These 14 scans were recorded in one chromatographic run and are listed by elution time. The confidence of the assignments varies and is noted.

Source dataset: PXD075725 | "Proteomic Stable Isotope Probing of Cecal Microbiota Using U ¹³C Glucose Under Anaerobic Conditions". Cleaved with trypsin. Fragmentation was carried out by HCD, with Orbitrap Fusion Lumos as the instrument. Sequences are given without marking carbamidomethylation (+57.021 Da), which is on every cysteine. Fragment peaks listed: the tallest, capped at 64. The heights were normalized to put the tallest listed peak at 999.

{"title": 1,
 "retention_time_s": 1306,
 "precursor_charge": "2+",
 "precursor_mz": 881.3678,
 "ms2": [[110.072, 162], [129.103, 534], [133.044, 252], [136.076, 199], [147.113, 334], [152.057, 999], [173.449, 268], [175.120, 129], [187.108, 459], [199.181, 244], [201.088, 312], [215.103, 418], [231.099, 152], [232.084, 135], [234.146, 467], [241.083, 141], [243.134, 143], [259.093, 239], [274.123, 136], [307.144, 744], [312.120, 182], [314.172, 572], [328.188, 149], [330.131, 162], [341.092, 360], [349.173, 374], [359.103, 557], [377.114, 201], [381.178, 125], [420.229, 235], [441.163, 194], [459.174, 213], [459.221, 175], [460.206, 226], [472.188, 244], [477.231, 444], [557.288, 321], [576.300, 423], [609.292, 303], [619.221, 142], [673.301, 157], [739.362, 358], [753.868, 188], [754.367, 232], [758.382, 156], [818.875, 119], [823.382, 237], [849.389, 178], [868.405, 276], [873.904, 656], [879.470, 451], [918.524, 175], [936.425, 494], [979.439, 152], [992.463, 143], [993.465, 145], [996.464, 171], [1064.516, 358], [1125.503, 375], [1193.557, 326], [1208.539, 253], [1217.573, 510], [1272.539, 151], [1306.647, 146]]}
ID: ESCLM(ox)EQEYVQDSK (confidence 0.99)
Identified fragments: 129.103 -> y(1)-H2O; 133.044 -> immonium C(cam); 136.076 -> immonium Y; 147.113 -> y(1); 234.146 -> y(2); 349.173 -> y(3); 359.103 -> b(3)-H2O; 377.114 -> b(3); 459.221 -> y(4)-H2O; 460.206 -> y(4)-NH3; 472.188 -> b(4)-H2O; 477.231 -> y(4); 576.300 -> y(5); 619.221 -> b(5)-H2O; 739.362 -> y(6); 868.405 -> y(7); 979.439 -> y(8)-NH3; 996.464 -> y(8); 1125.503 -> y(9); 1208.539 -> y(10)-CH4SO; 1272.539 -> y(10)

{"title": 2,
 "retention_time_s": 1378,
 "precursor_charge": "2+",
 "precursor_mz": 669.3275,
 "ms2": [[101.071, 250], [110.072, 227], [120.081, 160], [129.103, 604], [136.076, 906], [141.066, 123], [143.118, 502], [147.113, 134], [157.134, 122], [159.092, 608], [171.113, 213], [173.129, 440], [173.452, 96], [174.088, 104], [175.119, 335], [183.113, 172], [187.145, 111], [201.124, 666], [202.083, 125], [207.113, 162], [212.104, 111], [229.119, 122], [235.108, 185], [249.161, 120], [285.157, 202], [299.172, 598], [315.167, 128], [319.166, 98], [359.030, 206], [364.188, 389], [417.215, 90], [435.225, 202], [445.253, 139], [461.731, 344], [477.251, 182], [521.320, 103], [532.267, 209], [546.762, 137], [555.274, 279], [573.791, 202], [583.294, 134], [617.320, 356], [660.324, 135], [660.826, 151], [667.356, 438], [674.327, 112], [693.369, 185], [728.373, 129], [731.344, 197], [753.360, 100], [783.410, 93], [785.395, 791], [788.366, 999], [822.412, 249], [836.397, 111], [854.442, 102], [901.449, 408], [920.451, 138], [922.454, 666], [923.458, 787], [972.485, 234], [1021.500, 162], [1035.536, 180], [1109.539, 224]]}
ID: EVWTEENKFR (confidence 0.99)
Identified fragments: 120.081 -> immonium F; 159.092 -> immonium W; 175.119 -> y(1); 201.124 -> a(2); 229.119 -> b(2); 546.762 -> y(8)-NH3^2; 555.274 -> y(8)^2; 660.324 -> precursor-H2O^2; 660.826 -> precursor-H2O^2 iso1; 693.369 -> y(5); 822.412 -> y(6); 923.458 -> y(7); 1109.539 -> y(8)

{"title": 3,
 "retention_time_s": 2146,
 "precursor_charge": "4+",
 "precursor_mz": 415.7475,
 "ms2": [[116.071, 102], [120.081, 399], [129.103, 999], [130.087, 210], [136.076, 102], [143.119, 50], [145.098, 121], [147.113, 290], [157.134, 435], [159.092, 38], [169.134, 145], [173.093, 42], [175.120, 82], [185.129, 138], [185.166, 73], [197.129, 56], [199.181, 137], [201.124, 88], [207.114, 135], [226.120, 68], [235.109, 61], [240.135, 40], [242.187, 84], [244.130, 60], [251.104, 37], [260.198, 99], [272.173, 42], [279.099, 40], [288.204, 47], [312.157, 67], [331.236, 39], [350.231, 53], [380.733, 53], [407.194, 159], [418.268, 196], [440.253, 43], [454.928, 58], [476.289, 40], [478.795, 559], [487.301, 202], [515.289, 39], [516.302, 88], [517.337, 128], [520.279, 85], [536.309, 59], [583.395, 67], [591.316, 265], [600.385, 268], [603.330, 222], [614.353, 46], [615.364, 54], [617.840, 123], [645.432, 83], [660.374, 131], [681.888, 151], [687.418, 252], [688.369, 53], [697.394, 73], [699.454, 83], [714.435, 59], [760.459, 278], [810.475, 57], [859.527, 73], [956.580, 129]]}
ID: IALKYDPVDKVSAIK (confidence 0.99)
Identified fragments: 129.103 -> y(1)-H2O; 130.087 -> y(1)-NH3; 136.076 -> immonium Y; 147.113 -> y(1); 157.134 -> a(2); 185.129 -> b(2); 201.124 -> y(4)-NH3^2; 242.187 -> y(2)-H2O; 260.198 -> y(2); 312.157 -> DPV internal; 331.236 -> y(3); 380.733 -> y(7)^2; 407.194 -> KYD internal; 418.268 -> y(4); 440.253 -> PVDK internal; 454.928 -> y(12)^3; 476.289 -> ALKY internal; 478.795 -> y(9)^2; 516.302 -> y(14)^3; 517.337 -> y(5); 520.279 -> LKYD internal; 536.309 -> y(10)^2; 617.840 -> y(11)^2; 645.432 -> y(6); 681.888 -> y(12)^2; 760.459 -> y(7); 859.527 -> y(8); 956.580 -> y(9)

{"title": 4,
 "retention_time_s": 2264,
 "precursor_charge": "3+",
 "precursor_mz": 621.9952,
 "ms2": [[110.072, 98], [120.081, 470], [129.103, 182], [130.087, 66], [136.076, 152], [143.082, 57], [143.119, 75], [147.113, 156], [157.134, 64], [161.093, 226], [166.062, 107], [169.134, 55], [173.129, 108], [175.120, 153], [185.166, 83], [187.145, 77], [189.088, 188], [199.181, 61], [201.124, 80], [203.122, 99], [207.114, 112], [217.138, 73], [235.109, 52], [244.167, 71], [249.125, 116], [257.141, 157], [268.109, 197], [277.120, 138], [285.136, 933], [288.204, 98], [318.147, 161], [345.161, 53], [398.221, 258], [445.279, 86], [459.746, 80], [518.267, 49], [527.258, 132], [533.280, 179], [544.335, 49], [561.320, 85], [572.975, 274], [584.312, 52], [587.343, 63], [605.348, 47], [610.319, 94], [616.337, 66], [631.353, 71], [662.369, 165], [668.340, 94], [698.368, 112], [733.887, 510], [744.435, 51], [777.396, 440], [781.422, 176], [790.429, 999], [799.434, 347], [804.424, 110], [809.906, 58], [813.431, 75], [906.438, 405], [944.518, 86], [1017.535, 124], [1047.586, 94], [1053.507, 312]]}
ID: FHLALDRPDPAADAAGVK (confidence 0.99)
Identified fragments: 110.072 -> immonium H; 120.081 -> immonium F; 129.103 -> y(1)-H2O; 130.087 -> y(1)-NH3; 143.082 -> AA internal; 147.113 -> y(1); 257.141 -> a(2); 285.136 -> b(2); 398.221 -> b(3); 445.279 -> y(5); 533.280 -> b(9)^2; 572.975 -> y(17)^3; 584.312 -> y(12)^2; 698.368 -> y(14)^2; 733.887 -> y(15)^2; 781.422 -> y(9)-H2O; 790.429 -> y(16)^2; 799.434 -> y(9); 809.906 -> b(16)^2

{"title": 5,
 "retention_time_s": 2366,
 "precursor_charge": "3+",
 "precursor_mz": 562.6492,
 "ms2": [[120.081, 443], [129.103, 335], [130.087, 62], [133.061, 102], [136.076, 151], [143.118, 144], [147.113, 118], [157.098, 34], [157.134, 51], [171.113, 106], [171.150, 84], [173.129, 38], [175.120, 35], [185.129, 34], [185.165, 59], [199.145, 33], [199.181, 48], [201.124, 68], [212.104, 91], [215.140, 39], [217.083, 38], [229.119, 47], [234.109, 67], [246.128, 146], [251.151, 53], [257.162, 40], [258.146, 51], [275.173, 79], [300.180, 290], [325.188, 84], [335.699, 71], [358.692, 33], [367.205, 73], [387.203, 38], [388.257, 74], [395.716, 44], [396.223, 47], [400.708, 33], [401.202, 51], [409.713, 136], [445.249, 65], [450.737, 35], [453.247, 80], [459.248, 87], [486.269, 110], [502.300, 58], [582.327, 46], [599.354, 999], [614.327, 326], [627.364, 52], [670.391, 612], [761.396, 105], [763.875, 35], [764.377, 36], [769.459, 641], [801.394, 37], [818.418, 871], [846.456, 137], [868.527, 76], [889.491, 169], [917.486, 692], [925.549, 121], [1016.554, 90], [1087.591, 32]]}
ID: TRIDQFGVVAPNIQK (confidence 0.99)
Identified fragments: 120.081 -> immonium F; 129.103 -> y(1)-H2O; 130.087 -> y(1)-NH3; 143.118 -> VA-CO internal; 147.113 -> y(1); 157.098 -> GV internal; 171.113 -> VA internal; 171.150 -> VV-CO internal; 199.145 -> VV internal; 201.124 -> ID-CO internal; 212.104 -> PN internal; 229.119 -> ID internal; 257.162 -> y(2)-H2O; 258.146 -> y(2)-NH3; 275.173 -> y(2); 300.180 -> y(5)^2; 325.188 -> PNI internal; 335.699 -> y(6)^2; 388.257 -> y(3); 396.223 -> APNI internal; 400.708 -> b(7)-H2O^2; 401.202 -> b(7)-NH3^2; 409.713 -> b(7)^2; 450.737 -> b(8)-NH3^2; 453.247 -> PNIQ internal; 459.248 -> b(8)^2; 486.269 -> b(4); 502.300 -> y(4); 582.327 -> y(5)-NH3; 599.354 -> y(5); 614.327 -> b(5); 670.391 -> y(6); 761.396 -> b(6); 769.459 -> y(7); 801.394 -> b(7)-NH3; 818.418 -> b(7); 868.527 -> y(8); 889.491 -> a(8); 917.486 -> b(8); 925.549 -> y(9); 1016.554 -> b(9); 1087.591 -> b(10)

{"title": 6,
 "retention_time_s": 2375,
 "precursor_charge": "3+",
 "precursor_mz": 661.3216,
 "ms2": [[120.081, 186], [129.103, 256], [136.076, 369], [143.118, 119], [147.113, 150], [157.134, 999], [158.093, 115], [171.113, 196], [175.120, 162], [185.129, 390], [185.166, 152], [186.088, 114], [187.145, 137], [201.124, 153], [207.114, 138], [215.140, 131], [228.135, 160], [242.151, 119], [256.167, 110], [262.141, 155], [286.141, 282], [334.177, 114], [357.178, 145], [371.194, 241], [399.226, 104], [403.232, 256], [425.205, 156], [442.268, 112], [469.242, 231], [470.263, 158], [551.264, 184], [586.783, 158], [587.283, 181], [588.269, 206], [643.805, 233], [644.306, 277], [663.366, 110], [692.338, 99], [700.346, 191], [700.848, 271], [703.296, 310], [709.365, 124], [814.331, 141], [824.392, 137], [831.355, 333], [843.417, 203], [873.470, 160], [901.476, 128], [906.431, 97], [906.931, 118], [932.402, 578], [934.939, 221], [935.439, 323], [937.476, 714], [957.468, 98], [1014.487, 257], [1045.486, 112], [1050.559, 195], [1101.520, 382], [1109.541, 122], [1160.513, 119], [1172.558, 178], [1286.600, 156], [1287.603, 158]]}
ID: LGAASHATLDITQDYYDK (confidence 0.99)
Identified fragments: 129.103 -> y(1)-H2O; 136.076 -> immonium Y; 143.118 -> a(2); 147.113 -> y(1); 171.113 -> b(2); 242.151 -> b(3); 262.141 -> y(2); 425.205 -> y(3); 469.242 -> b(10)^2; 588.269 -> y(4); 703.296 -> y(5); 709.365 -> b(8); 814.331 -> y(6)-NH3; 831.355 -> y(6); 906.431 -> y(16)^2; 906.931 -> y(16)^2 iso1; 932.402 -> y(7); 934.939 -> y(17)^2; 935.439 -> y(17)^2 iso1; 937.476 -> b(10); 1045.486 -> y(8); 1050.559 -> b(11); 1160.513 -> y(9)

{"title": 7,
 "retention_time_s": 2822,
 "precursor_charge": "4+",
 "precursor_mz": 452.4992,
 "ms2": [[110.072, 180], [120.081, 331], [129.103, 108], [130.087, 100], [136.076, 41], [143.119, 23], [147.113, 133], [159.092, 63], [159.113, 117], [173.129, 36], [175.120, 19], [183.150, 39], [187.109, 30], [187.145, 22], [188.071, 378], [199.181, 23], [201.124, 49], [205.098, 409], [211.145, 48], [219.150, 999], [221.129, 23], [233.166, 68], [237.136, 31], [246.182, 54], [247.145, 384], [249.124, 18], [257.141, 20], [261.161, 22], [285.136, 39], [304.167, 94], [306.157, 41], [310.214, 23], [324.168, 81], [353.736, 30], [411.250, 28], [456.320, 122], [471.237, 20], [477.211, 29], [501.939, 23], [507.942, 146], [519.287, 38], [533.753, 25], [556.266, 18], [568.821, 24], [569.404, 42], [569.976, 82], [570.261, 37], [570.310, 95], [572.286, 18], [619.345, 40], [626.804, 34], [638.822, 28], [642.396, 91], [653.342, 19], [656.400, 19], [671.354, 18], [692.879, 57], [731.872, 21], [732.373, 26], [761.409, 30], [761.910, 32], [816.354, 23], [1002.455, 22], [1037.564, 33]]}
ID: VSVHFTVSEDHLPLVK (confidence 0.99)
Identified fragments: 110.072 -> immonium H; 120.081 -> immonium F; 129.103 -> y(1)-H2O; 130.087 -> y(1)-NH3; 147.113 -> y(1); 159.113 -> a(2); 187.109 -> b(2); 246.182 -> y(2); 306.157 -> SVH-H2O internal; 310.214 -> PLV internal; 324.168 -> SVH internal; 353.736 -> y(6)^2; 411.250 -> y(7)^2; 456.320 -> y(4); 471.237 -> SVHF internal; 507.942 -> y(13)^3; 519.287 -> y(9)^2; 568.821 -> y(10)^2; 569.404 -> y(5); 569.976 -> y(15)^3; 570.310 -> b(5); 619.345 -> y(11)^2; 653.342 -> b(6)-H2O; 671.354 -> b(6); 692.879 -> y(12)^2; 761.409 -> y(13)^2; 761.910 -> y(13)^2 iso1; 1037.564 -> y(9)

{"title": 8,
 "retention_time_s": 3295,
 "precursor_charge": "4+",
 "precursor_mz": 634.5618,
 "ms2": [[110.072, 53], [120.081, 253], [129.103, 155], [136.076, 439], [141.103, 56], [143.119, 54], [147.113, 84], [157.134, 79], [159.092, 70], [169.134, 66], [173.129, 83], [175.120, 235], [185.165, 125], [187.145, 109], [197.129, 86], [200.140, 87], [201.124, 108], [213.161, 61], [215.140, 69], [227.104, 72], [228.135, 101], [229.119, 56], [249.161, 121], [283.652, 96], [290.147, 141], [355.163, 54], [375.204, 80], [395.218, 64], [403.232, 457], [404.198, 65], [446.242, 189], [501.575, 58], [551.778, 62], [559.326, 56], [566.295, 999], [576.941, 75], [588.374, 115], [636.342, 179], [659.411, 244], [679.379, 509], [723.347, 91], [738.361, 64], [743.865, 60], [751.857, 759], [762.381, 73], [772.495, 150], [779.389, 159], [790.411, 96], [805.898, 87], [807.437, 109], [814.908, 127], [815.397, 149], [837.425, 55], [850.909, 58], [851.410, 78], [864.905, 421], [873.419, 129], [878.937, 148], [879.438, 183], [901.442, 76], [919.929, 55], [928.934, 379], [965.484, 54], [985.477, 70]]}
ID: IWDSHVVQHVEDGPEQLYIDR (confidence 0.99)
Identified fragments: 110.072 -> immonium H; 136.076 -> immonium Y; 159.092 -> immonium W; 175.120 -> y(1); 200.140 -> VQ-CO internal; 201.124 -> VE-CO internal; 227.104 -> PE internal; 228.135 -> VQ internal; 229.119 -> VE internal; 283.652 -> y(4)^2; 290.147 -> y(2); 355.163 -> PEQ internal; 395.218 -> y(6)-H2O^2; 403.232 -> y(3); 501.575 -> b(13)^3; 551.778 -> b(9)^2; 566.295 -> y(4); 576.941 -> b(15)^3; 679.379 -> y(5); 723.347 -> b(12)^2; 738.361 -> b(6); 751.857 -> b(13)^2; 790.411 -> y(6)-NH3; 807.437 -> y(6); 837.425 -> b(7); 864.905 -> b(15)^2; 919.929 -> b(16)-H2O^2; 928.934 -> b(16)^2; 965.484 -> b(8); 985.477 -> b(17)^2

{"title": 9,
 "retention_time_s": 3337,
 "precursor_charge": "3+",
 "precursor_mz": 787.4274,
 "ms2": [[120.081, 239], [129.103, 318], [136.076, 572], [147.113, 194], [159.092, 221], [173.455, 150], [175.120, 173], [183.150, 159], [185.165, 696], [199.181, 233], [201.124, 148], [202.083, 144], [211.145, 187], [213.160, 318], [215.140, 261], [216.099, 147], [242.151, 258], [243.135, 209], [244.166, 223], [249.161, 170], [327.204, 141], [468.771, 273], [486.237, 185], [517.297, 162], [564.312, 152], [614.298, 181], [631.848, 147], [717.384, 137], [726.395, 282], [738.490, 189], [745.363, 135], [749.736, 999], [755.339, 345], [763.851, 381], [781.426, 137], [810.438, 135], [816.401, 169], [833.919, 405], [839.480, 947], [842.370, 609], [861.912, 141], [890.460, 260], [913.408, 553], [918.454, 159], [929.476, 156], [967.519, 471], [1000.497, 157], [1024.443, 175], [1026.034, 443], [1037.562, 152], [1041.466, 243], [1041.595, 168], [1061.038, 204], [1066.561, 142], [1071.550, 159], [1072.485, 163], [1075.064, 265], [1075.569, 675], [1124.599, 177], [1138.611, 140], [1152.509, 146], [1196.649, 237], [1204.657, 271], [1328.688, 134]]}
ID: IPVGTLIHCIELRPGQGAAMAR (confidence 0.90)
Identified fragments: 175.120 -> y(1); 183.150 -> a(2); 211.145 -> b(2); 564.312 -> y(11)^2; 717.384 -> y(20)^3; 749.736 -> y(21)^3; 781.426 -> precursor-H2O^3; 833.919 -> y(15)^2; 890.460 -> y(16)^2; 1026.034 -> y(19)^2; 1066.561 -> y(20)-H2O^2; 1075.569 -> y(20)^2

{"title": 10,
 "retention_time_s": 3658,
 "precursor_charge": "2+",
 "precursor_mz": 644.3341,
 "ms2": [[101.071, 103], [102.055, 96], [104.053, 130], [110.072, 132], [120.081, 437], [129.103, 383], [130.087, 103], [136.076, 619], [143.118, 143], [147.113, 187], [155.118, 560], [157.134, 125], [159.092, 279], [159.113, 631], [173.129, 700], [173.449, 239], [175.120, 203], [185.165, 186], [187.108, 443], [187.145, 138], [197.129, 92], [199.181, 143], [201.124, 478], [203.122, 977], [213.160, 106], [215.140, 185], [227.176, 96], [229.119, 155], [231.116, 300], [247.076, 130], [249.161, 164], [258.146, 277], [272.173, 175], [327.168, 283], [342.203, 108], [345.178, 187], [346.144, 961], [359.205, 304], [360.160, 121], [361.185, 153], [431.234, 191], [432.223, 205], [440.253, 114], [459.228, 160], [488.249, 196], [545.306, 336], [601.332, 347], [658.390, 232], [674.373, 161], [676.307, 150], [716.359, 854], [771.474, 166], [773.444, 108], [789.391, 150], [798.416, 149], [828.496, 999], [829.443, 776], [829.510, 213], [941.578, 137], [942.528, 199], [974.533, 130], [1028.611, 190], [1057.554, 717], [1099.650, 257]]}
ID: VMDILDLESPR (confidence 0.99)
Identified fragments: 102.055 -> immonium E; 104.053 -> immonium M; 175.120 -> y(1); 203.122 -> a(2); 231.116 -> b(2); 272.173 -> y(2); 342.203 -> DIL internal; 346.144 -> b(3); 359.205 -> y(3); 360.160 -> MDI internal; 431.234 -> a(4); 459.228 -> b(4); 488.249 -> y(4); 601.332 -> y(5); 716.359 -> y(6); 829.443 -> y(7); 942.528 -> y(8); 1057.554 -> y(9)
Further peaks fit a co-eluting peptide: SVASIGLLIAGER, 2+, precursor 643.38. Ions: 187.108 -> b(2); 258.146 -> b(3); 345.178 -> b(4); 361.185 -> y(3); 432.223 -> y(4); 545.306 -> y(5); 658.390 -> y(6); 771.474 -> y(7); 828.496 -> y(8); 941.578 -> y(9); 1028.611 -> y(10); 1099.650 -> y(11)

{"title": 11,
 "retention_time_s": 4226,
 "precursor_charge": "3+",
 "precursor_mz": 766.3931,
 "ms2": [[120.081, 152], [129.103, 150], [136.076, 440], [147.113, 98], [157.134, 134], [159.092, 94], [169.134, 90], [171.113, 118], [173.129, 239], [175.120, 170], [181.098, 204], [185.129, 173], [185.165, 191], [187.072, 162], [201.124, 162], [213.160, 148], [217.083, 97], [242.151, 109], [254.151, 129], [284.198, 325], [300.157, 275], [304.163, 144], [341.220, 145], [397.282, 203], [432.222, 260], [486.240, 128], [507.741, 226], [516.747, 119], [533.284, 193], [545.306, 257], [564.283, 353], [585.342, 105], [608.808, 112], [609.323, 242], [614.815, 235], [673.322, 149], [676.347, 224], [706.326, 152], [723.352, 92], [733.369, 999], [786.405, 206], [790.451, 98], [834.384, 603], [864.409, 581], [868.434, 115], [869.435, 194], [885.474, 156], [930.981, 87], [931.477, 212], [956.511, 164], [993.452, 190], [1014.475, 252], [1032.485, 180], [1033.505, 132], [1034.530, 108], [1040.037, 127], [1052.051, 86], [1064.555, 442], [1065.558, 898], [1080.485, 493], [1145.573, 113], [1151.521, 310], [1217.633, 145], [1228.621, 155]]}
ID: ALVIIGGDDSNTNAAVLAEYYK (confidence 0.90)
Identified fragments: 129.103 -> y(1)-H2O; 136.076 -> immonium Y; 147.113 -> y(1); 157.134 -> a(2); 185.129 -> b(2); 284.198 -> b(3); 397.282 -> b(4); 673.322 -> y(5); 786.405 -> y(6); 885.474 -> y(7); 956.511 -> y(8)
Further peaks fit a co-eluting peptide: MPSAVGYQPTLASEMGMLQER, 3+, precursor 766.03. Ions: 175.120 -> y(1); 304.163 -> y(2); 432.222 -> y(3); 486.240 -> b(5); 545.306 -> y(4); 676.347 -> y(5); 706.326 -> b(7); 733.369 -> y(6); 834.384 -> b(8); 864.409 -> y(7); 993.452 -> y(8); 1032.485 -> b(10); 1080.485 -> y(9); 1145.573 -> b(11); 1151.521 -> y(10)

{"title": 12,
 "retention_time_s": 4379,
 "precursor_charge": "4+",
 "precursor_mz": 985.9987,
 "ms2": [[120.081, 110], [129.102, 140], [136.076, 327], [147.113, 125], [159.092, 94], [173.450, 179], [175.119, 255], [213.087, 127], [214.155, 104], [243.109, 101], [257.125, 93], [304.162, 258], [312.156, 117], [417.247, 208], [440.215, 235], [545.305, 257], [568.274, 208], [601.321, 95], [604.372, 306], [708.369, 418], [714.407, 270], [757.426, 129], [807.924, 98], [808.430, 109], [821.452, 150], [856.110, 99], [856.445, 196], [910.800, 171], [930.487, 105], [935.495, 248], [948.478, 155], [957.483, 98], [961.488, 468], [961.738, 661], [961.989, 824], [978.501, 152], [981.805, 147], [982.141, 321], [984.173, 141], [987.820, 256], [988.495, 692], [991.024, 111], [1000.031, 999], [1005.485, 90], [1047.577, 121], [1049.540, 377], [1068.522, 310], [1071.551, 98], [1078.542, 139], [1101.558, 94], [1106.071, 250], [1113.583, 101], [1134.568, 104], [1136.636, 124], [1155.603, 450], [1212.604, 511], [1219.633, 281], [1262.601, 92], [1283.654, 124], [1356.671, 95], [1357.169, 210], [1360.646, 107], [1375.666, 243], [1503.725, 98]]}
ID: HGHVGIIPVFTDGQRPSTVPDVQQYYNNLYQIER (confidence 0.99)
Identified fragments: 120.081 -> immonium F; 136.076 -> immonium Y; 175.119 -> y(1); 213.087 -> PD internal; 257.125 -> QQ internal; 304.162 -> y(2); 312.156 -> VPD internal; 417.247 -> y(3); 440.215 -> PDVQ internal; 545.305 -> y(4); 568.274 -> PDVQQ internal; 601.321 -> b(6); 708.369 -> y(5); 714.407 -> b(7); 807.924 -> b(15)^2; 808.430 -> b(15)^2 iso1; 821.452 -> y(6); 856.110 -> b(24)^3; 856.445 -> b(24)^3 iso1; 935.495 -> y(7); 991.024 -> b(19)-H2O^2; 1000.031 -> b(19)^2; 1049.540 -> y(8); 1078.542 -> b(29)^3; 1106.071 -> b(21)^2; 1155.603 -> b(22)^2; 1212.604 -> y(9); 1219.633 -> b(23)^2; 1283.654 -> b(24)^2; 1356.671 -> b(25)-NH3^2; 1357.169 -> b(25)-NH3^2 iso1; 1375.666 -> y(10); 1503.725 -> y(11)

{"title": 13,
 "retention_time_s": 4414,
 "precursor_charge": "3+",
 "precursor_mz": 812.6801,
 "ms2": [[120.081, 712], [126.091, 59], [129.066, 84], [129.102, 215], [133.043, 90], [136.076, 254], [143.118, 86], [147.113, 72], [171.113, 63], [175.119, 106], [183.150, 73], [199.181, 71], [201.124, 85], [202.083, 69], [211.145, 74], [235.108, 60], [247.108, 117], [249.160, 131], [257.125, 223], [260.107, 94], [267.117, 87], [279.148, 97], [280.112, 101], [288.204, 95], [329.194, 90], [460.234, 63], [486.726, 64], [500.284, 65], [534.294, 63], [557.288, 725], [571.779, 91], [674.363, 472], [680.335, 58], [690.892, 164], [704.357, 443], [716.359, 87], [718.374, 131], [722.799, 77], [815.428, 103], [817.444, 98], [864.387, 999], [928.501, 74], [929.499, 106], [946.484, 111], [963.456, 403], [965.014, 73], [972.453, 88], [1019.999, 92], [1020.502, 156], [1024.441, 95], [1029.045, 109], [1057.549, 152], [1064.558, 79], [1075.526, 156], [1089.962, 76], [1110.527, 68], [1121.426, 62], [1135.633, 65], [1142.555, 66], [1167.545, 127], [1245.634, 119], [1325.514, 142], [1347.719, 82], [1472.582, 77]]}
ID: QMEEDQQGFNSVYMMLDSGAR (confidence 0.60); alternatively another sequence or form (confidence 0.40)
Identified fragments: 120.081 -> immonium F; 136.076 -> immonium Y; 175.119 -> y(1); 260.107 -> b(2); 571.779 -> y(10)^2; 1024.441 -> y(18)^2; 1142.555 -> y(10)

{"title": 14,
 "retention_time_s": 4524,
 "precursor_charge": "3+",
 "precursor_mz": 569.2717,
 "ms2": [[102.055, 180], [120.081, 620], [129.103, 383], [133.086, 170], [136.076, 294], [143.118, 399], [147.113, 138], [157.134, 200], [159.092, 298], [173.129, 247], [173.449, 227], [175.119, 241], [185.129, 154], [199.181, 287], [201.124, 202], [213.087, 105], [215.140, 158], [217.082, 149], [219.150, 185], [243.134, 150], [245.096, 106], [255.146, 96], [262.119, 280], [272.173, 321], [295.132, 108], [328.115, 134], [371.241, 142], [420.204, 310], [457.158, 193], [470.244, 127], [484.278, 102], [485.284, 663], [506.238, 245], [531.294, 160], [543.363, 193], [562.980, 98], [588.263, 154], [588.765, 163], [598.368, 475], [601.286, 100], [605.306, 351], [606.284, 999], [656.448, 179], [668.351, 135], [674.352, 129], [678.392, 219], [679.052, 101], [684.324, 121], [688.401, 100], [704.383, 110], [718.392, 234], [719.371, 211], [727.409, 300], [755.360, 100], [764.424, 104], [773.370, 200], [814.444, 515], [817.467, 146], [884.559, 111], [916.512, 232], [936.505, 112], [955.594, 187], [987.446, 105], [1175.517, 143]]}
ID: GIFNVPDDEIWNMR (confidence 0.90)
Identified fragments: 102.055 -> immonium E; 120.081 -> immonium F; 143.118 -> a(2); 159.092 -> immonium W; 175.119 -> y(1); 295.132 -> y(4)-NH3^2; 328.115 -> PDD internal; 420.204 -> y(3); 457.158 -> PDDE internal; 531.294 -> b(5); 588.263 -> y(9)^2; 588.765 -> y(9)^2 iso1; 606.284 -> y(4); 719.371 -> y(5); 987.446 -> b(9); 1175.517 -> y(9)